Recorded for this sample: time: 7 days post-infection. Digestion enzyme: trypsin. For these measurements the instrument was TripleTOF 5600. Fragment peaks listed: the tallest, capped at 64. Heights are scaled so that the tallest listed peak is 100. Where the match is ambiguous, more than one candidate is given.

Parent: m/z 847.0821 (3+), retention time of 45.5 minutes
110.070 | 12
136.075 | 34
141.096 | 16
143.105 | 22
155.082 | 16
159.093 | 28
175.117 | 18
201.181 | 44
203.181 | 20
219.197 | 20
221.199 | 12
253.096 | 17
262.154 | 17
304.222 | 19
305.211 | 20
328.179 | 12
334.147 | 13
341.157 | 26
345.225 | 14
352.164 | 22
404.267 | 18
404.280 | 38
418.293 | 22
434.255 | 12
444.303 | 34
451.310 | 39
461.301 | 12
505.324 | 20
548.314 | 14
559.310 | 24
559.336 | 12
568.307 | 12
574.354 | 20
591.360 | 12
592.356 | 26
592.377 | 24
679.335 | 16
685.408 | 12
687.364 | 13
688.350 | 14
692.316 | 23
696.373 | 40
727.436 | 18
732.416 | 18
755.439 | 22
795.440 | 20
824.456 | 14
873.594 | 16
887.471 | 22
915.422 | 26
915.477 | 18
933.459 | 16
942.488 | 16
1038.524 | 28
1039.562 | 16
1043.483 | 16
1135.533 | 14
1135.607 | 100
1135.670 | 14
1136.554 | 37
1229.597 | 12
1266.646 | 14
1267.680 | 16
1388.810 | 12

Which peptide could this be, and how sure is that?
- [iTRAQ8plex]-VTSYC[Carbamidomethyl]QETMPGWVHDVLGR [near certain]

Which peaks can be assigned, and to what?
175.117: y1 +R
345.225: y3 +LG
559.310: y5 +DV
696.373: y6 +H
795.440: y7 +V
1038.524: y9 +GW
1135.607: y10 +P
568.307: y10^2+
1266.646: y11 +M
404.280: b1 +[iTRAQ8plex]-V
505.324: b2 +T
592.356: b3 +S
679.335: y6-NH3
574.354: b3-H2O
341.157: PGW internal
110.070: imm. H
136.075: imm. Y
159.093: imm. W
305.211: intact tag

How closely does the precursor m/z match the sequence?
Since the calculated m/z is 847.0840, the error works out to -2.3 ppm.

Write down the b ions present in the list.
b1, b2 and b3.